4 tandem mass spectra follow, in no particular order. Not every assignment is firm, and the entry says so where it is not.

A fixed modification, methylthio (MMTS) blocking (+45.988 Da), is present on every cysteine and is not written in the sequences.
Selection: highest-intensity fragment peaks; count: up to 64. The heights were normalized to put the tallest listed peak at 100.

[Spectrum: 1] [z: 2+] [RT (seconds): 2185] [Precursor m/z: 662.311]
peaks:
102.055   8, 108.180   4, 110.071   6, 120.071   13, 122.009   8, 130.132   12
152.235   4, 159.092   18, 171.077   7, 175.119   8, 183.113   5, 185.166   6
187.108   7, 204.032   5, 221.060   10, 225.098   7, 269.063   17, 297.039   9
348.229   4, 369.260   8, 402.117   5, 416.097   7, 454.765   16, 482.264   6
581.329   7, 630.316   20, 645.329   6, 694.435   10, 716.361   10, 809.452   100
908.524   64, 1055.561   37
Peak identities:
* 269.063 = y2 +CT
* 416.097 = y3 +M(+15.99)
* 369.260 = b3 +LVR
* 694.435 = b6 +PEV
* 809.452 = b7 +D
* 908.524 = b8 +V
* 454.765 = b8^2
* 1055.561 = b9 +M(+15.99)
* 102.055 = y1-18
* 185.166 = a2
* 630.316 = p-64^2
* 297.039 = internal M(+15.99)C
Proposed sequence: LVRPEVDVM(+15.99)CT
Posterior probability: 0.99

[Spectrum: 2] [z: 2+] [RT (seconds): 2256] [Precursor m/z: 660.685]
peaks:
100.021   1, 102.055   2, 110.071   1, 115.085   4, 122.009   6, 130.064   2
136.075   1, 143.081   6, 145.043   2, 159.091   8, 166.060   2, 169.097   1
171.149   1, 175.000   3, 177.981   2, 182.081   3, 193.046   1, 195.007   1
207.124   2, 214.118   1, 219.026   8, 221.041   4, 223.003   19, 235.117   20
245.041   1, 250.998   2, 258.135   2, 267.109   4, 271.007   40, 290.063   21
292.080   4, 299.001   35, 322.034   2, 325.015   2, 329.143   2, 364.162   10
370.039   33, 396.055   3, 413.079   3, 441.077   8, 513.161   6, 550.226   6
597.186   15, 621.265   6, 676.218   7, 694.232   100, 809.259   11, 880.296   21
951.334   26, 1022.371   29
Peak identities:
* 182.081 = y1 +Y
* 694.232 = y5
* 809.259 = y6 +D
* 880.296 = y7 +A
* 951.334 = y8 +A
* 1022.371 = y9 +A
* 299.001 = b2 +CC
* 370.039 = b3 +A
* 441.077 = b4 +A
* 676.218 = y5-18
* 122.009 = a1
* 271.007 = a2
* 413.079 = a4
* 115.085 = internal AA-28
* 143.081 = internal AA
* 193.046 = internal CA-28
* 207.124 = internal PH-28
* 214.118 = internal AAA
* 221.041 = internal CA
* 235.117 = internal PH
* 267.109 = internal HE
* 292.080 = internal CAA
* 329.143 = internal AAAD
* 364.162 = internal PHE
* 513.161 = internal PHEC
* 102.055 = imm. E
* 110.071 = imm. H
* 136.075 = imm. Y
Proposed sequence: CCAAADPHECY
Posterior probability: 0.99

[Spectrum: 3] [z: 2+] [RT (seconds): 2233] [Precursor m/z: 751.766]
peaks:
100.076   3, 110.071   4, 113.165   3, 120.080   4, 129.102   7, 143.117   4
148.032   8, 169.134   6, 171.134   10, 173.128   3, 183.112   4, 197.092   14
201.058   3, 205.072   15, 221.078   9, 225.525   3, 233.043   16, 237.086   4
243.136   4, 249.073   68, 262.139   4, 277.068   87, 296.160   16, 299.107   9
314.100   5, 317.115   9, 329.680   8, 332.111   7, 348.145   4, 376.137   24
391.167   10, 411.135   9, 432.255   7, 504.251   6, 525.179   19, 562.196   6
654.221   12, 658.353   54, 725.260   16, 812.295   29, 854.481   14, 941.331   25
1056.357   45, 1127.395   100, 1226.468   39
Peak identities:
* 262.139 = y2 +DK
* 411.135 = y3 +C
* 525.179 = y4 +N
* 654.221 = y5 +E
* 725.260 = y6 +A
* 812.295 = y7 +S
* 941.331 = y8 +E
* 1056.357 = y9 +D
* 1127.395 = y10 +A
* 1226.468 = y11 +V
* 277.068 = b2 +(+26.02)-TC
* 376.137 = b3 +V
* 562.196 = b5 +AD
* 129.102 = y1-18
* 100.076 = a1
* 249.073 = a2
* 348.145 = a3
Proposed sequence: (+26.02)-TCVADESAENCDK
Posterior probability: 0.75

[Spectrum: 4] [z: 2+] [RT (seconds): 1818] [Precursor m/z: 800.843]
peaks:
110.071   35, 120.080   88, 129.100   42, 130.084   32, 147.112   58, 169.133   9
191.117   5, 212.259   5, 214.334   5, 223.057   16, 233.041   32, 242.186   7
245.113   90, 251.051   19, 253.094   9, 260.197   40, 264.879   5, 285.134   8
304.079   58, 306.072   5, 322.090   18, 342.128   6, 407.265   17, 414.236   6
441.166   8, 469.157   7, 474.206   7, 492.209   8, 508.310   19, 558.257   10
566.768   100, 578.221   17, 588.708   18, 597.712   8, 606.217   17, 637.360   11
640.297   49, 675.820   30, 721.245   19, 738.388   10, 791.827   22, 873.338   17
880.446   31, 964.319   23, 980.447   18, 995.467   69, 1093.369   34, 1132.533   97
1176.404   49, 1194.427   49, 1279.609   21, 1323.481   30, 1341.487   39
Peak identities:
* 147.112 = y1 +K
* 260.197 = y2 +L
* 407.265 = y3 +F
* 508.310 = y4 +T
* 637.360 = y5 +E
* 880.446 = y7 +NE
* 995.467 = y8 +D
* 1132.533 = y9 +H
* 566.768 = y9^2
* 1279.609 = y10 +F
* 640.297 = y10^2
* 675.820 = y11^2 +A
* 251.051 = b2 +CT
* 322.090 = b3 +A
* 469.157 = b4 +F
* 606.217 = b5 +H
* 721.245 = b6 +D
* 964.319 = b8 +NE
* 1093.369 = b9 +E
* 1194.427 = b10 +T
* 597.712 = b10^2
* 1341.487 = b11 +F
* 130.084 = y1-17
* 242.186 = y2-18
* 558.257 = y9-17^2
* 233.041 = b2-18
* 304.079 = b3-18
* 1176.404 = b10-18
* 588.708 = b10-18^2
* 1323.481 = b11-18
* 223.057 = a2
* 578.221 = a5
* 791.827 = p-18^2
* 253.094 = internal HD
* 285.134 = internal FH
* 110.071 = imm. H
* 120.080 = imm. F
Proposed sequence: CTAFHDNEETFLK
Posterior probability: 0.99

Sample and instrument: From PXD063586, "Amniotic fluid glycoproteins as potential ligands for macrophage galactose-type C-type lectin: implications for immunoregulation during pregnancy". The specimen is from Homo sapiens. Conditions of this sample: material: amniotic fluid. The protein sample was treated with trypsin for digestion. Note that the instrument was Orbitrap Exploris 480.